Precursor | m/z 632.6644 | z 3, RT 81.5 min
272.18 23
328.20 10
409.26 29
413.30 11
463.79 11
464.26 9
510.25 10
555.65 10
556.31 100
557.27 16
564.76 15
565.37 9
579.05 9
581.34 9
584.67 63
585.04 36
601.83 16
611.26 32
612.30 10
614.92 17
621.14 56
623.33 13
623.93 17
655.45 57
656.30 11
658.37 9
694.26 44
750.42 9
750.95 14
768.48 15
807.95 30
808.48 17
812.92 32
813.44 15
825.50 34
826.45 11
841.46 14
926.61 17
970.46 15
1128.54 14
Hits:
#1 GSHDLALFETGLVFHPR | 99%
PTMs: none
Monoisotopic mass: 1894.9690 Da
Error: +1.3 ppm
Bonds covered: 13 of 16
Taxon: Streptomyces formicae
Order not fixed by the main ion series: G1-S2, D4-L5, P16-R17
Marked peaks: [(272.18, "y2"), (409.26, "y3"), (556.31, "y4"), (655.45, "y5"), (328.20, "y5^2"), (768.48, "y6"), (825.50, "y7"), (413.30, "y7^2"), (926.61, "y8"), (463.79, "y8^2"), (601.83, "y10^2"), (658.37, "y11^2"), (807.95, "y14^2"), (584.67, "y15^3"), (510.25, "b5"), (581.34, "b6"), (841.46, "b8"), (970.46, "b9"), (1128.54, "b11"), (564.76, "b11^2"), (621.14, "b12^2"), (812.92, "b15^2"), (694.26, "y12^2 or b7"), (750.42, "y13^2 or y6-H2O"), (557.27, "y4 iso1"), (656.30, "y5 iso1"), (826.45, "y7 iso1")]

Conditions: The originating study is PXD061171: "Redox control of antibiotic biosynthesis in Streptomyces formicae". The material is from Streptomyces formicae. Sample details: material: whole-cell biomass; medium: SFM agar; time: 5 days growth. Enzyme: trypsin. The fragmentation method was CID, and the measurements were made on Orbitrap Eclipse. Fragment m/z values are accurate only to about 0.5.